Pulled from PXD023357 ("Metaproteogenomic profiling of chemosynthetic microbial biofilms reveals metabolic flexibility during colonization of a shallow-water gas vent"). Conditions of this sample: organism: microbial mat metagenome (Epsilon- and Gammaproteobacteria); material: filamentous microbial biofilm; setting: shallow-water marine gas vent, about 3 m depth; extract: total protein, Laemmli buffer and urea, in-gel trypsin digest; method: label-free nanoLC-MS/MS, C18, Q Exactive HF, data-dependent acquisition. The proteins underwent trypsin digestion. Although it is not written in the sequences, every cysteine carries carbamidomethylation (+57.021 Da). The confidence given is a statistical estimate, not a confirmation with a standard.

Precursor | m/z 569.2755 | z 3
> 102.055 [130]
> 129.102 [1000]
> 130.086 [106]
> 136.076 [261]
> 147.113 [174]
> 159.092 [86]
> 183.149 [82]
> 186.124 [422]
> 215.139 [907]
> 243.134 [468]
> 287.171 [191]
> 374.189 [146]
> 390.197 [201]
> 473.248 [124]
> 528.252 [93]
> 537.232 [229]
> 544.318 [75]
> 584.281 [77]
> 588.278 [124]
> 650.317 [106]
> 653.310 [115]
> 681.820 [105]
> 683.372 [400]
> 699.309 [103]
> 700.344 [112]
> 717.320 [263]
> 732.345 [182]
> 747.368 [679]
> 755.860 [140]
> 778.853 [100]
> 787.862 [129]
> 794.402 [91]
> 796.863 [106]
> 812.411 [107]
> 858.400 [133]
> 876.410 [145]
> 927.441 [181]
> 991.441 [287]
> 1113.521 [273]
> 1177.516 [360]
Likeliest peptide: IETGKWDEPLM[Oxidation]NEK
Estimated confidence: high
Other candidates: nothing close
Modifications: oxidation on M11 | Monoisotopic mass: 1704.8029 Da | Precursor mass error: +1.0 ppm | Share of listed intensity explained: 84% | Precursor neutral mass: 1704.805 Da
Peak annotations:
129.10  y1-18
215.14  a2
747.37  y6
243.13  b2
186.12  int(GK)
683.37  y6-64
1177.52  y9
991.44  y8
1113.52  y9-64
537.23  y4
390.20  y3
287.17  int(TGK)
732.35  y12^2
927.44  y8-64
147.11  y1
374.19  y6^2
876.41  y7
858.40  y7-18
102.06  imm. E
787.86  y13-18^2
473.25  int(TGKW)
653.31  y10^2
700.34  y12-64^2
812.41  y7-64
650.32  y5
796.86  y13^2
130.09  y1-17
681.82  y11^2
159.09  imm. W